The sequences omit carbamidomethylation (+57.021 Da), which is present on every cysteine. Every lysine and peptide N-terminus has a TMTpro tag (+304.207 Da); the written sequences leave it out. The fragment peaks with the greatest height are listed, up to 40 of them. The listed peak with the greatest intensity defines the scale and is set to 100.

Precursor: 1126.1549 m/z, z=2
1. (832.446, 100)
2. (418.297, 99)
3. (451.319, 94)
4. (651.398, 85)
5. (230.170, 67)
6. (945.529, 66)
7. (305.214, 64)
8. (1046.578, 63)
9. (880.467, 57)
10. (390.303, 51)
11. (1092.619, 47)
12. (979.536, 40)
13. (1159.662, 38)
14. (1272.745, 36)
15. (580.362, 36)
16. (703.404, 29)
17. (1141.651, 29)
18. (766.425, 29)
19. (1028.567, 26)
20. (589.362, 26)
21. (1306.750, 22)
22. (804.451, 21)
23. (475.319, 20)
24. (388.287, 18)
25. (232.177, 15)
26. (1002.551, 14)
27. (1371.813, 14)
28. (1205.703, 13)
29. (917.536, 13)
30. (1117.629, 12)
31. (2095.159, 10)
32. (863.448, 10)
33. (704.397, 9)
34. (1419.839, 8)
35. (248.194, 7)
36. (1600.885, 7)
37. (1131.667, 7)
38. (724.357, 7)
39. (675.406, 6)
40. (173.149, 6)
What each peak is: 451.319 y1 +K; 580.362 y2 +E; 651.398 y3 +A; 766.425 y4 +D; 880.467 y5 +N; 979.536 y6 +V; 1092.619 y7 +L; 1205.703 y8 +I; 1306.750 y9 +T; 1419.839 y10 +I; 418.297 b1 +I; 475.319 b2 +G; 589.362 b3 +N; 703.404 b4 +N; 832.446 b5 +E; 945.529 b6 +I; 1046.578 b7 +T; 1159.662 b8 +I; 1272.745 b9 +L; 1371.813 b10 +V; 1600.885 b12 +ND; 863.448 y5-NH3; 1028.567 b7-H2O; 1141.651 b8-H2O; 390.303 a1; 675.406 a4; 804.451 a5; 917.536 a6; 1131.667 a8; 1117.629 parent-NH3++; 305.214 cleaved tag
Suggested sequence: IGNNEITILVNDAEK
Confidence: 0.90
Runners-up: none in contention
Precursor mass error: +10.5 ppm
Matched intensity: 88%
Protein's organism: Arabidopsis thaliana
Precursor neutral mass: 2250.295 Da

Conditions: Organism of origin: Arabidopsis thaliana. Sample conditions: material: seedlings; medium: MS solid medium. Enzyme used for proteolysis: trypsin. Note that the data were acquired on Q Exactive HF with HCD fragmentation.